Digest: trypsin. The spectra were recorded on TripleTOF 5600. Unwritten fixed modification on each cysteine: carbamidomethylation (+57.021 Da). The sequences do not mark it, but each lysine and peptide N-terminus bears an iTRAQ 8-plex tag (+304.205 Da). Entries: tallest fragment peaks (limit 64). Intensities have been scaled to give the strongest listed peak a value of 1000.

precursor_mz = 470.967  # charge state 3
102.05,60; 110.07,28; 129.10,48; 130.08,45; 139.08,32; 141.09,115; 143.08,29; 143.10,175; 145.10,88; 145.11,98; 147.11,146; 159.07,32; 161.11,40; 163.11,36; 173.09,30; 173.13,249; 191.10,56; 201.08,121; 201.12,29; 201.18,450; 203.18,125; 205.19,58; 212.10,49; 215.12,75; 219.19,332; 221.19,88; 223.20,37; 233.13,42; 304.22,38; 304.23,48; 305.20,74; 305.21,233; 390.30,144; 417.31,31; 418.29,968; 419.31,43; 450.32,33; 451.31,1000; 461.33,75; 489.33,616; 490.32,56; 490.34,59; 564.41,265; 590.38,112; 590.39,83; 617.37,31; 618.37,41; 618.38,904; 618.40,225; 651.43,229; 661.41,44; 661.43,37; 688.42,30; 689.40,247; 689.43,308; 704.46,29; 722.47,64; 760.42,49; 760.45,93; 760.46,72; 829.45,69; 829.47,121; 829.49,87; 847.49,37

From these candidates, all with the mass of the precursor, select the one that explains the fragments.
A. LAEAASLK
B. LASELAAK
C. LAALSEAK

A
For the b and y ions, the match counts are 10 for A, 3 for B and 3 for C.

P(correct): 0.99
Interpreted peaks:
159.07	int(AS)
201.08	int(AE)
201.12	int(SL)
305.21	tag ion
390.30	a1
418.29	b1
451.31	y1
461.33	a2
489.33	b2
564.41	y2
590.38	a3
618.38	b3
651.43	y3
689.40	b4
704.46	y4-H2O
722.47	y4
760.45	b5
829.47	b6-H2O
847.49	b6